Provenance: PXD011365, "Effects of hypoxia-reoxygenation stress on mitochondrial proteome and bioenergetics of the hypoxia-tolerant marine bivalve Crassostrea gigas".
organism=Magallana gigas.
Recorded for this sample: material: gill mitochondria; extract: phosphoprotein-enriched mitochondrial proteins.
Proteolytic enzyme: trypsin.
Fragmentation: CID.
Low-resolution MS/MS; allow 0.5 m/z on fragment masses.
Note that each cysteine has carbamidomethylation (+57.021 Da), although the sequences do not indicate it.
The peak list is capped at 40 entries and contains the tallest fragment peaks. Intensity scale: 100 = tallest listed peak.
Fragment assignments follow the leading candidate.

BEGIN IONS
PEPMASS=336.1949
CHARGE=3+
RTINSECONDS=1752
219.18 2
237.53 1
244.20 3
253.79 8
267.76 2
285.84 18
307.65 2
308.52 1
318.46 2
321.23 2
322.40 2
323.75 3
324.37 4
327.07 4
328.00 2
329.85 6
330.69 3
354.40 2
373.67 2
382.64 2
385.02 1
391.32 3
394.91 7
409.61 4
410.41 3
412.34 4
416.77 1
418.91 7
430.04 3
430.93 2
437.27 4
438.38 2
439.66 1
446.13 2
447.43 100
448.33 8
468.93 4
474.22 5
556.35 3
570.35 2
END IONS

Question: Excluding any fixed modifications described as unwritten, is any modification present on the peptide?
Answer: No, none to report.

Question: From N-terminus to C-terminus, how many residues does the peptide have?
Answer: The peptide is 9 residues long.

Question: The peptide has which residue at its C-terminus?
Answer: That is lysine (K).

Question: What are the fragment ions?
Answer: 285.84 = y(5)++ | 437.27 = b(4) | 447.43 = y(8)++ | 570.35 = y(5)

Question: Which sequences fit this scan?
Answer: IGEHPNVLK (confidence 99%)

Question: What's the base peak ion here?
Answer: m/z 447.43 corresponds to y(8)++, i.e. the last 8 residues (GEHPNVLK), charge 2+.